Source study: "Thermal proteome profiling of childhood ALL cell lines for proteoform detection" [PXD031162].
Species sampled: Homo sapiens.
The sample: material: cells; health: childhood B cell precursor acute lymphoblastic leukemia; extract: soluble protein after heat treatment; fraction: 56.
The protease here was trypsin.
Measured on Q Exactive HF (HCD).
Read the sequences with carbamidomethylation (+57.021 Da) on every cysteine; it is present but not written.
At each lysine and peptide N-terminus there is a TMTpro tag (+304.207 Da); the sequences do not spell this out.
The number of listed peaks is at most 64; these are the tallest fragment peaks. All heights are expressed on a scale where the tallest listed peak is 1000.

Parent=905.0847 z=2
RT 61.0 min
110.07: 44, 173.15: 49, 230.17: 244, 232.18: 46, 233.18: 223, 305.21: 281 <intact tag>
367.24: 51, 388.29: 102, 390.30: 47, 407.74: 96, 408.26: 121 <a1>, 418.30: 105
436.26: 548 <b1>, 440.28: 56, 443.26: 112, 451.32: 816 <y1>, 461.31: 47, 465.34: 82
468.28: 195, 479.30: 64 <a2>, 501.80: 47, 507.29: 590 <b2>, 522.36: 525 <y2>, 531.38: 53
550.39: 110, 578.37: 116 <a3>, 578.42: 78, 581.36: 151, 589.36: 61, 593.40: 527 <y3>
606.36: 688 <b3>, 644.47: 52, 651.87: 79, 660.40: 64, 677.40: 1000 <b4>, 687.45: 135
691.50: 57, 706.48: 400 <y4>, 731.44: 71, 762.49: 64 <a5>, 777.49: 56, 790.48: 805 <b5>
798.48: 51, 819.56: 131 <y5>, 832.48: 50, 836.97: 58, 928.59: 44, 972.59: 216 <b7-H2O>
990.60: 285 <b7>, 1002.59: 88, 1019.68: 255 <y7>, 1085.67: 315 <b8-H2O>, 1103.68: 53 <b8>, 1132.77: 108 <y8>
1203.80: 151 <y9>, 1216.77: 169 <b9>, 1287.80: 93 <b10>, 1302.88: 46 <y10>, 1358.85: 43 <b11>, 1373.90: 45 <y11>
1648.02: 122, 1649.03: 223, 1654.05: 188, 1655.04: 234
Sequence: MAVAIISILAAK
Assignment confidence: firm
Formula: C71[13C]14H151N15[15N]4O20S
Calculated mass: 1808.1455 Da
Precursor mass error: +5.2 ppm
Source protein: Protein zyg-11 homolog B (ZYG11B, Q9C0D3)
Position in protein: 467-478
Neutral mass: 1808.155 Da
Residues whose order the peaks leave open: I6-S7